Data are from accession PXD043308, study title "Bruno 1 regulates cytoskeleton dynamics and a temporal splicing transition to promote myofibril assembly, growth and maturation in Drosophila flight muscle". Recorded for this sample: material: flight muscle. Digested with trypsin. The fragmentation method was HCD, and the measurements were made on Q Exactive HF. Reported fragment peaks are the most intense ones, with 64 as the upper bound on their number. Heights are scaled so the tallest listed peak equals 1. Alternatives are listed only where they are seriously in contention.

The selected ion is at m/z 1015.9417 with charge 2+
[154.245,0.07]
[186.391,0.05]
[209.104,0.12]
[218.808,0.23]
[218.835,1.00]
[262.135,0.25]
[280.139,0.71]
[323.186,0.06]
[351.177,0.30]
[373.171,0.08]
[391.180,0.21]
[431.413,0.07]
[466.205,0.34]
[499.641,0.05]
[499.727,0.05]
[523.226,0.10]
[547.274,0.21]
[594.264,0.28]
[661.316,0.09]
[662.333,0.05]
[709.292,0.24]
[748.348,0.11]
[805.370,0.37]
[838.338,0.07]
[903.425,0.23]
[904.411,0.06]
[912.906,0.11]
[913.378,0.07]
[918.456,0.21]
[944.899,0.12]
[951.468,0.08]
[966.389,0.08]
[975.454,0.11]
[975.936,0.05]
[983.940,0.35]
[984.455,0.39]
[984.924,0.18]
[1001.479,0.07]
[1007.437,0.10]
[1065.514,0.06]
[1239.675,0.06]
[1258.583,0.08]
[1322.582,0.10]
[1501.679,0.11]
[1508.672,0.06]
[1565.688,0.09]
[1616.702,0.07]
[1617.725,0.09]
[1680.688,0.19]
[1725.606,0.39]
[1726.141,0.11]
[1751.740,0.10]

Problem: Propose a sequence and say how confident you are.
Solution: AAHADGADEQM[Oxidation]LGSNGVEDK - 0.99

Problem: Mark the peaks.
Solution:
209.104 → AH internal
262.135 → y2
280.139 → b3
323.186 → a4
351.177 → b4
373.171 → y3-18
391.180 → y3
466.205 → b5
523.226 → b6
547.274 → y5
594.264 → b7
661.316 → y6
709.292 → b8
748.348 → y7
805.370 → y8
838.338 → b9
912.906 → y18-64^2+
918.456 → y9
944.899 → y18^2+
966.389 → b10
983.940 → prec-64^2+
1007.437 → prec-17^2+
1258.583 → y12-64
1322.582 → y12
1501.679 → y15-64
1508.672 → y14
1565.688 → y15
1616.702 → y16-64
1680.688 → y16
1751.740 → y17

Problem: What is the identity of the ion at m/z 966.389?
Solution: That's b10 at m/z 966.389, in other words the first 10 residues (AAHADGADEQ), charge 1+.

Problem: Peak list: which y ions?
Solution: y2, y3, y5, y6, y7, y8, y9, y12, y14, y15, y16, y17 and y18.

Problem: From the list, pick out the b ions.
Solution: b3, b4, b5, b6, b7, b8, b9 and b10.